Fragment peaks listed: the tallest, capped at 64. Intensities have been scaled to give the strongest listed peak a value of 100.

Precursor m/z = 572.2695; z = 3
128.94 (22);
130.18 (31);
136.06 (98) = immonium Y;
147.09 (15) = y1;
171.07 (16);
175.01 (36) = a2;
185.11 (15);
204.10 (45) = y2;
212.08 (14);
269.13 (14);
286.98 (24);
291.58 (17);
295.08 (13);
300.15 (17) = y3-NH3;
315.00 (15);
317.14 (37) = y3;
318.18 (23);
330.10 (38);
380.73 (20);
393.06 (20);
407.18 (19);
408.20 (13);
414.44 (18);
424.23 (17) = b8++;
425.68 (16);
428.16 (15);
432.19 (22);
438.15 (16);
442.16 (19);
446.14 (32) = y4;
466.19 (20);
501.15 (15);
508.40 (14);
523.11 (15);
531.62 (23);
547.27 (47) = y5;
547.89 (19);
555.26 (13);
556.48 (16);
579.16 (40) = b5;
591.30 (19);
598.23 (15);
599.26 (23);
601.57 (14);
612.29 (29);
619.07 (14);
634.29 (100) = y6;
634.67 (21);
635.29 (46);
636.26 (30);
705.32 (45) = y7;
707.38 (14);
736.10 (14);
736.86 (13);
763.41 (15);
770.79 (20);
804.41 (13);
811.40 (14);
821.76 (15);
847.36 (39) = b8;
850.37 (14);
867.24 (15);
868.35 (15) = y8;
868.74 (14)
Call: TTTM(+15.99)QGPNYASTEIGK
Estimated probability: 99%
Modified residues: oxidation on M4; Calculated mass: 1713.7880 Da; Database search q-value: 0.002; From protein: Phycocyanin, alpha subunit (Tery_5048, Q10UW8); Taxon: Trichodesmium erythraeum; Precursor neutral mass: 1713.787 Da; Peptide ends: one end was not made by the enzyme; Order not shown by the fragments: T1-Q5, G6-N8

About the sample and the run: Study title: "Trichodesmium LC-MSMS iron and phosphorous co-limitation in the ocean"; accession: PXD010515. The sample was sourced from Trichodesmium erythraeum IMS101. Recorded for this sample: strain: IMS101. Digested with trypsin. The instrument used was Orbitrap Fusion. Low-resolution MS/MS; allow 0.5 m/z on fragment masses.